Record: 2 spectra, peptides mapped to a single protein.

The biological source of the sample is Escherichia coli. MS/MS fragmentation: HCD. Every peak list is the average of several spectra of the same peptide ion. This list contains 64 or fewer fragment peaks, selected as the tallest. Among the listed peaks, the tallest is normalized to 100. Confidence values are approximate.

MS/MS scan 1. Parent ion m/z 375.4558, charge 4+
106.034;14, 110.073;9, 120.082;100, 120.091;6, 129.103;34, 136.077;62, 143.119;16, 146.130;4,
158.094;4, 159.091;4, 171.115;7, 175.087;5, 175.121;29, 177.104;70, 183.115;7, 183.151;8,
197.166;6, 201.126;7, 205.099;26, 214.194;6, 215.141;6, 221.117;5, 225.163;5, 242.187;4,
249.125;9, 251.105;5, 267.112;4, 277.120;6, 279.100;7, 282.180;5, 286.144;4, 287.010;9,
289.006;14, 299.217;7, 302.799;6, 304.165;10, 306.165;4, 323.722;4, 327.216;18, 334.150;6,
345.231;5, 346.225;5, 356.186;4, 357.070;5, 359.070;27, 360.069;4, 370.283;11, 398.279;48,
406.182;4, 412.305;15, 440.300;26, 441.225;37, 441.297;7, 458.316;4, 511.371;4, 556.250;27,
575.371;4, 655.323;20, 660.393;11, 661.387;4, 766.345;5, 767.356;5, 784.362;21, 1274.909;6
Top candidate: KLGVLGFEVDHER [0.99]
Ion assignments: y1 +R = 175.121 | y2 +E = 304.165 | y3 +H = 441.225 | y3^2 = 221.117 | y4 +D = 556.250 | y5 +V = 655.323 | y6 +E = 784.362 | b2 +KL = 242.187 | b3 +G = 299.217 | b4 +V = 398.279 | b5 +L = 511.371 | y1-17 = 158.094 | y6-18 = 766.345 | b2-17 = 225.163 | b3-17 = 282.180 | a2 = 214.194 | a4 = 370.283 | LG-28 internal = 143.119 | LG internal = 171.115 | GF-28 internal = 177.104 | GF internal = 205.099 | FE-28 internal = 249.125 | HE internal = 267.112 | FE internal = 277.120 | imm. H = 110.073 | imm. F = 120.082

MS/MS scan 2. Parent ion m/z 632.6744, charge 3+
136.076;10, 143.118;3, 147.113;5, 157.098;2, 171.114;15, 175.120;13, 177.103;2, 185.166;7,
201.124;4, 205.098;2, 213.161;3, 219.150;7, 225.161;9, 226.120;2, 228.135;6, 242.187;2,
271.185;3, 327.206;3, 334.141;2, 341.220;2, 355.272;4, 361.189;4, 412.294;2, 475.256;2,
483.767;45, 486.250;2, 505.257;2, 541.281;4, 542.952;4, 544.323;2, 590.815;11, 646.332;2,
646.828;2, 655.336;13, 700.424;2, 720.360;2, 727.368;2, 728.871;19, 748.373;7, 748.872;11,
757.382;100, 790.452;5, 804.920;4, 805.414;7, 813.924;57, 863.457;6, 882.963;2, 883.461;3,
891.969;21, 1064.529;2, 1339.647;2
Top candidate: LGVLGFEVDHERNLAAR [0.99]
Ion assignments: y1 +R = 175.120 | y5 = 544.323 | y6 +R = 700.424 | y8^2 +HE = 483.767 | y9^2 +D = 541.281 | y10^2 +V = 590.815 | y11^2 +E = 655.336 | y12^2 +F = 728.871 | y13^2 +G = 757.382 | y14^2 +L = 813.924 | y14^3 = 542.952 | y15^2 +V = 863.457 | y16^2 +G = 891.969 | b2 +LG = 171.114 | y8-17^2 = 475.256 | y9-17 = 1064.529 | y11-18^2 = 646.332 | y11-17^2 = 646.828 | y12-17^2 = 720.360 | y13-18^2 = 748.373 | y13-17^2 = 748.872 | y14-18^2 = 804.920 | y14-17^2 = 805.414 | y16-18^2 = 882.963 | y16-17^2 = 883.461 | a2 = 143.118 | a3 = 242.187 | GV internal = 157.098 | GF-28 internal = 177.103 | VL-28 internal = 185.166 | GF internal = 205.098 | VL internal = 213.161 | NL internal = 228.135 | GVLG internal = 327.206 | GFE internal = 334.141

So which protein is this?
Acetate kinase (ackA, P0A6A3).

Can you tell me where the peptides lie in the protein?
KLGVLGFEVDHER (348-360), LGVLGFEVDHERNLAAR (349-365).

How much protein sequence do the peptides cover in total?
Coverage: 18 of 400 residues, 4%.